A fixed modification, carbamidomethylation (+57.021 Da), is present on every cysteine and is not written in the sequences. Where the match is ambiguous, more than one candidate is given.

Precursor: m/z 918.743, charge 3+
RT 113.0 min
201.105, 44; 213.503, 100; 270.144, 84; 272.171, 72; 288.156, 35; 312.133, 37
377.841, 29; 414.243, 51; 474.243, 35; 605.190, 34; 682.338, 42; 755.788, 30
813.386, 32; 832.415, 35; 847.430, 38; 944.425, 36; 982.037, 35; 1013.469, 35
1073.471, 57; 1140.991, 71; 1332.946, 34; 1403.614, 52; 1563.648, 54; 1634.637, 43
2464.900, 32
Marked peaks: 272.171 y2 +PR | 414.243 y4 +AA | 682.338 y6 +HM | 813.386 y7 +M | 944.425 y8 +M | 1073.471 y9 +E | 1403.614 y12 +CAV | 1563.648 y13 +C | 1140.991 y20(2+) | 288.156 b3 +SSL | 474.243 b4 +W | 270.144 b3-H2O
Top candidate: SSLWPMTFGLACCAVEMMHMAAPR
How sure: high, 90%
Molecular formula: C118H184N32O32S6; Matched intensity: 54%; Bonds covered: 10 of 23; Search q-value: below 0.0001; Species: Homo sapiens; Observed mass: 2753.207 Da

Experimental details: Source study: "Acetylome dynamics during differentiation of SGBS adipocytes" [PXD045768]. The biological material was derived from Homo sapiens. Conditions of this sample: strain: SGBS; material: differentiating adipocytes (cells); treatment: adipogenic differentiation; extract: acetyl-lysine immunoaffinity enriched peptides. Digestion enzyme: trypsin. Acquired on Q Exactive HF.